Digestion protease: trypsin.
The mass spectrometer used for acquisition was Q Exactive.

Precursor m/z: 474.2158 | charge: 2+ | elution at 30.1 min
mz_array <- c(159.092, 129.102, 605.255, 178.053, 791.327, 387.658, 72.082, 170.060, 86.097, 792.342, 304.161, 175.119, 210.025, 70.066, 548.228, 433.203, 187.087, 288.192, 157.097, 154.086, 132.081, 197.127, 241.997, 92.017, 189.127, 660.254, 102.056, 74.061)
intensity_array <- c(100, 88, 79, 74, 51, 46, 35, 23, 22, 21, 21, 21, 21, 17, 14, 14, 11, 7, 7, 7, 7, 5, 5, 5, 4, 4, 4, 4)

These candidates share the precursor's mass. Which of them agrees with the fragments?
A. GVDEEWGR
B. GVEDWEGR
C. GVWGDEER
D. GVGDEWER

Answer: C

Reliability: confident
Annotated peaks: y1 +R at 175.119, y2 +E at 304.161, y3 +E at 433.203, y4 +D at 548.228, y5 +G at 605.255, y6 +W at 791.327, b2 +GV at 157.097, y6-NH3++ at 387.658, a2 at 129.102, V immonium at 72.082, E immonium at 102.056, W immonium at 159.092